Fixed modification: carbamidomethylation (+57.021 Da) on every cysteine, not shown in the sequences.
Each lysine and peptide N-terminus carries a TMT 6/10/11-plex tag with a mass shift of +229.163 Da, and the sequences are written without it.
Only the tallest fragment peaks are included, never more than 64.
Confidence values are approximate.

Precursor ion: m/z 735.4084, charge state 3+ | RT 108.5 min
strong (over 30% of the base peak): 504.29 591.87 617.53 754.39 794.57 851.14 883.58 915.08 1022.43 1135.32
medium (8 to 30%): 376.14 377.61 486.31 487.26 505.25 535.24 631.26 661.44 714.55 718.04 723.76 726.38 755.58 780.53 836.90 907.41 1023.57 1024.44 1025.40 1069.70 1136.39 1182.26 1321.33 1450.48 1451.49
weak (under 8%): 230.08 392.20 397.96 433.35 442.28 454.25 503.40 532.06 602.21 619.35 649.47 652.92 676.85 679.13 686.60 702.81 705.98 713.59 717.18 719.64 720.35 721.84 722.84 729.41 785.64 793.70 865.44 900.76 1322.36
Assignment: SNTVYLDLWEHLQK
Estimated confidence: 99%
Modifications: only the fixed ones
Chemical formula: C96[13C]8H160N22[15N]2O28
Monoisotopic mass: 2203.2043 Da
Precursor mass error: -0.4 ppm
Share of listed intensity explained: 71%
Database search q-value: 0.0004
Protein: Aminopeptidase N (Anpep, P97449)
Cleavage: one end was not made by the enzyme
Stretches of unproven order: S1-T3
Peaks accounted for:
* 376.14 = y(1)
* 504.29 = y(2)
* 617.53 = y(3)
* 754.39 = y(4)
* 377.61 = y(4)^2+
* 883.58 = y(5)
* 442.28 = y(5)^2+
* 1069.70 = y(6)
* 535.24 = y(6)^2+
* 591.87 = y(7)^2+
* 649.47 = y(8)^2+
* 705.98 = y(9)^2+
* 836.90 = y(11)^2+
* 532.06 = b(3)
* 631.26 = b(4)
* 907.41 = b(6)
* 1022.43 = b(7)
* 661.44 = b(9)^2+
* 794.57 = b(11)^2+
* 851.14 = b(12)^2+
* 915.08 = b(13)^2+
* 486.31 = y(2)-18
* 487.26 = y(2)-17
* 865.44 = y(5)-18
* 729.41 = prec-18^3+
* 505.25 = y(2) isotope
* 755.58 = y(4) isotope
* 1023.57 = b(7) isotope

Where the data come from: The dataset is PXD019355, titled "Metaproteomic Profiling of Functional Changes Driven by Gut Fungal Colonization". The sample derives from Mus musculus. Conditions of this sample: material: jejunal tissue. Proteins were proteolysed with trypsin. These are CID spectra acquired on Orbitrap Fusion Lumos. MS2 resolution: low (0.5 m/z tolerance).